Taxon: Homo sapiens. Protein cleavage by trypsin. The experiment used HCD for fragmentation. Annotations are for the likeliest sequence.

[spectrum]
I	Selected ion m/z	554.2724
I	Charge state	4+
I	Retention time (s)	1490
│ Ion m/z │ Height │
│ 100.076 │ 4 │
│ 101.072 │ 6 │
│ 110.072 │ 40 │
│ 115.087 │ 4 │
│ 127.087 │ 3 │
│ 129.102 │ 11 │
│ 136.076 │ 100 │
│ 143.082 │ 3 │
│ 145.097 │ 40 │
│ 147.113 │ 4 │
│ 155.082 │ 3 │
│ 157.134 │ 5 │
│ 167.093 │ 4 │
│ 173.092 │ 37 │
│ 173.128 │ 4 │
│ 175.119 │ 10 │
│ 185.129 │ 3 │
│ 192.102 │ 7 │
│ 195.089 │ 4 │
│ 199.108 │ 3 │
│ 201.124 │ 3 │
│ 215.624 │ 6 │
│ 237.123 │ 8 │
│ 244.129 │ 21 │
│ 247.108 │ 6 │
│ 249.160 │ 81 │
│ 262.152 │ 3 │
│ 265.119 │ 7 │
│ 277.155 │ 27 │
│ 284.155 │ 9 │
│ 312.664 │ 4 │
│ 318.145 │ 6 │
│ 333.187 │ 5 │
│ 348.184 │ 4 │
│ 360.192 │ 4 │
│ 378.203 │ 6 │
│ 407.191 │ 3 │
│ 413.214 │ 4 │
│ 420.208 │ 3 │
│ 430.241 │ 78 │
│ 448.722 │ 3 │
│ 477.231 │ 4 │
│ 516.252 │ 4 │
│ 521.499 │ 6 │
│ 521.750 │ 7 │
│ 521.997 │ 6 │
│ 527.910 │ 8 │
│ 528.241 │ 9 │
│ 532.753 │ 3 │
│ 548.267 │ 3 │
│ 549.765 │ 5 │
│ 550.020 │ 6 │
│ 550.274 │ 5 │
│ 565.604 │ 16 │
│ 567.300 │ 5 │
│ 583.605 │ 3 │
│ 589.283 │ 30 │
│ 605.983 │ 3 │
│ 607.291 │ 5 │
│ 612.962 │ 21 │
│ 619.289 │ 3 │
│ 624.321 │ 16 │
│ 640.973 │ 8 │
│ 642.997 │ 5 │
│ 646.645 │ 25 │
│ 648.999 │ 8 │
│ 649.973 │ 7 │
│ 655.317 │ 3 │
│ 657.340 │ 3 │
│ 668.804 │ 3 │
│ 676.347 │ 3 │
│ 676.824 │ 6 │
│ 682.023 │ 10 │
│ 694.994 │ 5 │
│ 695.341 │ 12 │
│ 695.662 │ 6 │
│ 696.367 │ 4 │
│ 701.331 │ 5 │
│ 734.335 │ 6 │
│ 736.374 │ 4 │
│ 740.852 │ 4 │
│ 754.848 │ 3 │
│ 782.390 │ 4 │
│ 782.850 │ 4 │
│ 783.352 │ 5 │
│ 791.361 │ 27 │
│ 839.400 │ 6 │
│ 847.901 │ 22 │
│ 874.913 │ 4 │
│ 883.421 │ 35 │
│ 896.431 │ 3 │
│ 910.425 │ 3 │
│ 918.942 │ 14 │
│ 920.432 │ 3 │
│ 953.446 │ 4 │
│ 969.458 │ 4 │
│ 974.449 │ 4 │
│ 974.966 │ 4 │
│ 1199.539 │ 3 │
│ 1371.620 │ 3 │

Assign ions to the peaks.
Imm-Y = 136.076 | a(2) = 249.160 | y(4) = 430.241 | internal TA-CO = 145.097 | Imm-H = 110.072 | internal TA = 173.092 | y(18)++ = 883.421 | y(18)+++ = 589.283 | y(16)++ = 791.361 | b(2) = 277.155 | y(20)+++ = 646.645 | y(17)++ = 847.901 | internal TAA = 244.129 | y(19)+++ = 612.962 | y(6) = 624.321 | y(17)+++ = 565.604 | y(19)++ = 918.942 | y(1) = 175.119 | y(16)+++ iso1 = 528.241 | y(5)++ = 284.155 | y(16)+++ = 527.910 | internal YT-CO = 237.123 | internal YT = 265.119 | y(4)++ = 215.624 | Imm-Q = 101.072 | y(14)++ = 676.824 | prec-NH3++++ = 550.020 | y(15)++ = 734.335 | b(3) = 378.203 | internal YT-H2O = 247.108 | y(5) = 567.300 | internal AL-CO = 157.134 | y(6)-NH3 = 607.291 | prec-H2O++++ = 549.765 | y(5)-NH3 = 550.274 | y(16)-NH3++ iso1 = 783.352 | y(3) = 333.187 | internal GH-CO = 167.093 | y(6)++ = 312.664 | b(3)-H2O = 360.192 | y(18)-NH3++ = 874.913 | internal AA-CO = 115.087 | y(16)-NH3++ = 782.850 | y(7)++ = 348.184 | y(20)++ = 969.458 | y(8) = 782.390 | y(11)++ = 477.231 | internal GH = 195.089 | y(4)-NH3 = 413.214 | internal AA = 143.082 | internal AL = 185.129 | internal TA-H2O = 155.082 | y(10)++ = 448.722 | internal YTAA = 407.191 | y(2) = 262.152 | y(12)-NH3++ = 532.753 | y(9)++ = 420.208 | y(10) = 896.431 | y(19)-NH3++ = 910.425

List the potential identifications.
IYTAALNDRDQGGGSAGHPASR
Estimated probability: 99%
Close rivals: nothing close

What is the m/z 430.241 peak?
m/z 430.241 is labelled y(4), which refers to the last 4 residues (PASR), charge 1+.

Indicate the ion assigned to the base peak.
m/z 136.076 is due to Imm-Y, that is, the immonium ion of tyrosine.

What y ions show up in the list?
y1, y2, y3, y4, y5, y6, y7, y8, y9, y10, y11, y14, y15, y16, y17, y18, y19 and y20.